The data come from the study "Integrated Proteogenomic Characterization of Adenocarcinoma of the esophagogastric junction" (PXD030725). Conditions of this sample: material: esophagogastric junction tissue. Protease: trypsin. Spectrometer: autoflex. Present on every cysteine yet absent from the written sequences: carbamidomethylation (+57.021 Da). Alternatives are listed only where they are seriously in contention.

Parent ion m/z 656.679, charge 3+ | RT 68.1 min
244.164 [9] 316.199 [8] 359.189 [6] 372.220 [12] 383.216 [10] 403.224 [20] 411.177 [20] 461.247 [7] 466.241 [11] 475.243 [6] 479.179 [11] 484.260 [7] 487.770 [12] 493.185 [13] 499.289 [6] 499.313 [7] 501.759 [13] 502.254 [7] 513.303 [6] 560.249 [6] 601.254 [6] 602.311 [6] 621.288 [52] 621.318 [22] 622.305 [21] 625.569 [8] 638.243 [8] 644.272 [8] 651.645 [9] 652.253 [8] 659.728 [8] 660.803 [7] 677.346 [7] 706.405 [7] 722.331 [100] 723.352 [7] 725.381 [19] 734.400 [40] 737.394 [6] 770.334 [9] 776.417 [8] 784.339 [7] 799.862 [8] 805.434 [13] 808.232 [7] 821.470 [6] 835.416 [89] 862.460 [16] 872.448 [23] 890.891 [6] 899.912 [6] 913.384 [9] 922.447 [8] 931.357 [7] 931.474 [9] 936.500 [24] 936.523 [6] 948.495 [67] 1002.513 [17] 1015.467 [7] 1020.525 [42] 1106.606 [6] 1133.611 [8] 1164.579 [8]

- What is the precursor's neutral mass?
  The calculation (m/z − 1.00728) × 3 returns 1967.015 Da.

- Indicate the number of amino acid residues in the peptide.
  Number of residues: 18.

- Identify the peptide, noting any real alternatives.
  IHCPLLAGSALITFDDPK (confidence 0.99)

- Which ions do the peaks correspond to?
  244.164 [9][y2] 316.199 [8][unknown] 359.189 [6][y3] 372.220 [12][unknown] 383.216 [10][unknown] 403.224 [20][b7(2+)] 411.177 [20][b3] 461.247 [7][unknown] 466.241 [11][b9-H2O(2+)] 475.243 [6][b9(2+)] 479.179 [11][internal-TFDD] 484.260 [7][unknown] 487.770 [12][unknown] 493.185 [13][unknown] 499.289 [6][unknown] 499.313 [7][unknown] 501.759 [13][b10-H2O(2+)] 502.254 [7][unknown] 513.303 [6][unknown] 560.249 [6][unknown] 601.254 [6][unknown] 602.311 [6][unknown] 621.288 [52][y5] 621.318 [22][b5] 622.305 [21][unknown] 625.569 [8][unknown] 638.243 [8][unknown] 644.272 [8][unknown] 651.645 [9][unknown] 652.253 [8][unknown] 659.728 [8][unknown] 660.803 [7][unknown] 677.346 [7][unknown] 706.405 [7][a6] 722.331 [100][y6] 723.352 [7][unknown] 725.381 [19][unknown] 734.400 [40][b6] 737.394 [6][unknown] 770.334 [9][unknown] 776.417 [8][unknown] 784.339 [7][unknown] 799.862 [8][unknown] 805.434 [13][b7] 808.232 [7][unknown] 821.470 [6][unknown] 835.416 [89][y7] 862.460 [16][b8] 872.448 [23][unknown] 890.891 [6][unknown] 899.912 [6][unknown] 913.384 [9][unknown] 922.447 [8][unknown] 931.357 [7][unknown] 931.474 [9][b9-H2O] 936.500 [24][unknown] 936.523 [6][unknown] 948.495 [67][y8] 1002.513 [17][b10-H2O] 1015.467 [7][unknown] 1020.525 [42][b10] 1106.606 [6][unknown] 1133.611 [8][b11] 1164.579 [8][unknown]
Likely interfering peptide: KEAGIPEFYDYDVALIK [z=3] - b7 725.381, y7 821.470, b8 872.448, y8 936.500